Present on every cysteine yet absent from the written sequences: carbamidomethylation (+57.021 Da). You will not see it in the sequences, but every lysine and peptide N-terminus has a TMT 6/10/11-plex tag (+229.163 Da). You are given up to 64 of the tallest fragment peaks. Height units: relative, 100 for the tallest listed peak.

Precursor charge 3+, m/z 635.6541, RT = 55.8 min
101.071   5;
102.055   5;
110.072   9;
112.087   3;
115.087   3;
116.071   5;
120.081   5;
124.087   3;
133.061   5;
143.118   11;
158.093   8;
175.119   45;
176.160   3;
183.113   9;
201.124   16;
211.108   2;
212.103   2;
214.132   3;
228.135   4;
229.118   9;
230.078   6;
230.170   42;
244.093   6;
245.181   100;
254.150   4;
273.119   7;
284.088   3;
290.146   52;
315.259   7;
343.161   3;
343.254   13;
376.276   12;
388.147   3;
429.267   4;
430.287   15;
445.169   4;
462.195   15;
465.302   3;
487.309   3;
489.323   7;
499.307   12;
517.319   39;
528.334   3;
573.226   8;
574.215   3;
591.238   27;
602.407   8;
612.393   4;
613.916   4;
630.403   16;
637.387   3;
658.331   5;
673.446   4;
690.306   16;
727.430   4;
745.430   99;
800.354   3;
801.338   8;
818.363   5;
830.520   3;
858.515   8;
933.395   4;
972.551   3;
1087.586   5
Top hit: LSSIDLNDQVEGDDR
Match confidence: 0.99
Modifications: only the fixed ones
Formula: C75[13C]4H130N21[15N]O32
Calculated mass: 1903.9326 Da
Precursor mass error: +4.1 ppm
Backbone bonds with an ion: 13 of 14
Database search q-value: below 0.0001
Neutral mass: 1903.940 Da
Stretches of unproven order: G12-D13
Ions assigned: 745.43: b5, 290.15: y2, 175.12: y1, 230.17: cleaved tag, 517.32: b3, 591.24: y5, 690.31: y6, 201.12: int. SI, 630.40: b4, 430.29: b2, 462.20: y4, 343.25: b1, 499.31: b3-H2O, 183.11: int. SI-H2O, 229.12: int. ID, 158.09: y1-NH3, 573.23: y5-H2O, 801.34: y7-NH3, 602.41: a4, 858.52: b6, 273.12: y2-NH3, 489.32: a3, 315.26: a1, 244.09: int. DQ, 230.08: int. ND, 101.07: immonium Q, 818.36: y7, 1087.59: b8, 102.06: immonium E, 933.40: y8, 228.14: int. LN, 445.17: y4-NH3, 612.39: b4-H2O, 112.09: immonium R-NH3, 972.55: b7, 388.15: y3-NH3, 574.22: y5-NH3, 343.16: int. DLN, 830.52: a6, 800.35: y7-H2O

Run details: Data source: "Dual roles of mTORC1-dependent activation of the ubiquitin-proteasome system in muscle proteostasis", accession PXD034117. Origin (species): Mus musculus. Sample details: material: skeletal muscle. The proteins were cleaved with trypsin. For these measurements the instrument was Q Exactive HF.